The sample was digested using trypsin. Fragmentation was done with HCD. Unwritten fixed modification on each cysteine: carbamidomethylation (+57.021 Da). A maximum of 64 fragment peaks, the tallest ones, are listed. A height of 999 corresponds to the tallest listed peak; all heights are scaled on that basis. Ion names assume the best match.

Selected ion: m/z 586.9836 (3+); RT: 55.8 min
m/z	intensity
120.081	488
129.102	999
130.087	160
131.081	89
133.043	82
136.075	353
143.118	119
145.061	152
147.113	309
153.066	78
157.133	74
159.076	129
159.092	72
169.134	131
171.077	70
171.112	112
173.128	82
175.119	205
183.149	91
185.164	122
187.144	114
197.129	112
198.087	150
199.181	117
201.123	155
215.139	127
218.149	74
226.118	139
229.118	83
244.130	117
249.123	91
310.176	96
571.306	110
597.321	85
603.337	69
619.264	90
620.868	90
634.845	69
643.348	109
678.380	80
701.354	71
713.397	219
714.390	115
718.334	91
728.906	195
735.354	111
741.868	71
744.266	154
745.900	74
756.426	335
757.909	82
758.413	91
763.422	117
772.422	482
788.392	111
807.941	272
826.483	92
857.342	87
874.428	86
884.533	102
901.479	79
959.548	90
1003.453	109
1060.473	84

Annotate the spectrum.
129.102 = y1-H2O, 130.087 = y1-NH3, 136.075 = Imm-Y, 145.061 = b2, 147.113 = y1, 198.087 = b3-H2O, 310.176 = y2, 620.868 = y10++, 643.348 = y5, 678.380 = y11++, 728.906 = y12++, 756.426 = y6, 763.422 = y13-H2O++, 772.422 = y13++, 807.941 = y14++

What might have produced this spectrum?
GSASTDDKLKLYGLYK
Confidence: 99%
Other possibilities: none in contention